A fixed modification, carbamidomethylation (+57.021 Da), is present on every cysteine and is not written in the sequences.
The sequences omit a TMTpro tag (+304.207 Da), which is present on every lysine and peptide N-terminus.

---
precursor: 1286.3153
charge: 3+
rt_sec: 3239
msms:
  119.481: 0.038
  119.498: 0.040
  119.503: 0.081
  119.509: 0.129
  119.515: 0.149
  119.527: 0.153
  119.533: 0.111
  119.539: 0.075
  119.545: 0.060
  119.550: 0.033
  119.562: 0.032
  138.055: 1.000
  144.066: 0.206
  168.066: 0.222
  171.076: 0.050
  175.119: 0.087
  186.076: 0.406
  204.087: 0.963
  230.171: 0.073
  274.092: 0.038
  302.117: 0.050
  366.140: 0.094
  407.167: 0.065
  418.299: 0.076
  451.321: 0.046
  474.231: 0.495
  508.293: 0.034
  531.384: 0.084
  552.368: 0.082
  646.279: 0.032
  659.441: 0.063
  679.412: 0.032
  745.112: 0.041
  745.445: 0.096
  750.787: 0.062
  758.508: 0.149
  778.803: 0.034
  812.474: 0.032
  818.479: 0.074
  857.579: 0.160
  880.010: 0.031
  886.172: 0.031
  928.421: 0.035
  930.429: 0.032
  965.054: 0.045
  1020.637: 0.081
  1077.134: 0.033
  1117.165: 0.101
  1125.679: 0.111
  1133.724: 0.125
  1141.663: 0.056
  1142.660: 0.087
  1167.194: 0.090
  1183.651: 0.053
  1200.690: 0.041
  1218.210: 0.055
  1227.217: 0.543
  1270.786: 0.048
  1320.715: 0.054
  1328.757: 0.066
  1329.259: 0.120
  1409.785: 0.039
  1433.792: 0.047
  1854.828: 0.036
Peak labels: 451.321 -> y1 +K, 552.368 -> y2 +T, 418.299 -> b1 +L, 531.384 -> b2 +L, 659.441 -> b3 +Q, 758.508 -> b4 +V, 857.579 -> b5 +V, 1020.637 -> b6 +Y, 1133.724 -> b7 +L, 1270.786 -> b8 +H, 679.412 -> b9²⁺ +S, 138.055 -> ox HexNAc fragment, 144.066 -> ox HexNAc fragment, 168.066 -> ox HexNAc-2H2O, 186.076 -> ox HexNAc-H2O, 204.087 -> ox HexNAc, 366.140 -> ox HexHexNAc, 750.787 -> Y0³⁺, 818.479 -> Y1³⁺, 886.172 -> Y2³⁺, 1125.679 -> Y0²⁺, 1227.217 -> Y1²⁺, 1328.757 -> Y2²⁺, 1409.785 -> Y3²⁺, 1329.259 -> Y2²⁺ M+1
Sequence: LLQVVYLHSNNITK with an N-glycan of about 1607 Da, composition not settled (high)

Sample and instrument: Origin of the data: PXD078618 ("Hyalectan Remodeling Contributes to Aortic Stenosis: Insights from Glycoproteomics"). The sample analysed here came from Homo sapiens. Experimental condition: material: aortic valve leaflet; extract: guanidine HCl extract, glycopeptide enriched (HILIC-Z); multiplexed groups: control valve, noncalcified and calcified regions of diseased valve, pooled reference. The enzyme used for digestion was trypsin. Fragmentation was carried out by HCD, with Orbitrap Ascend as the instrument.